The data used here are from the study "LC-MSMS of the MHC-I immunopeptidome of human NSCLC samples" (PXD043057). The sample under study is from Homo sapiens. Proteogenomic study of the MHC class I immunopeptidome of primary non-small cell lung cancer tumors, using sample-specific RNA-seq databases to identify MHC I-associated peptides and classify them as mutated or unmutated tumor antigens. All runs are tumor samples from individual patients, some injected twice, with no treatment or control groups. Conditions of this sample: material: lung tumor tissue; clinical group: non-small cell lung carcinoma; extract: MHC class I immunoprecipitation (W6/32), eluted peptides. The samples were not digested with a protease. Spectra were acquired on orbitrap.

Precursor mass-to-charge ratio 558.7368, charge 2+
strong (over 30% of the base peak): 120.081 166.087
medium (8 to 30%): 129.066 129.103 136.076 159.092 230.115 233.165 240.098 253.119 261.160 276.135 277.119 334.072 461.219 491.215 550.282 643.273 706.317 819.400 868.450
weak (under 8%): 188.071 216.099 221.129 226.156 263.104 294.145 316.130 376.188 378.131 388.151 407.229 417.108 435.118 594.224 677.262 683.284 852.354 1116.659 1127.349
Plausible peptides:
* LFDDCTQQF: 99%
Modifications: none
Elemental formula: C49H69N11O17S
Monoisotopic mass: 1115.4594 Da
Share of listed intensity explained: 63%
Cleavages seen: 6 of 8
Source protein: Serine/threonine-protein phosphatase 2A 56 kDa regulatory subunit gamma isoform (PPP2R5C, Q13362)
Residues the ladder does not order: L1-F2, T6-Q7
Fragment ions: 120.081 -> imm(F), 166.087 -> y1, 230.115 -> internal TQ, 233.165 -> a2, 261.160 -> b2, 263.104 -> internal FD, 276.135 -> y2-18, 277.119 -> y2-17, 294.145 -> y2, 334.072 -> internal DDC, 376.188 -> b3, 378.131 -> internal FDD, 435.118 -> internal DDCT, 491.215 -> b4, 594.224 -> b5, 677.262 -> b6-18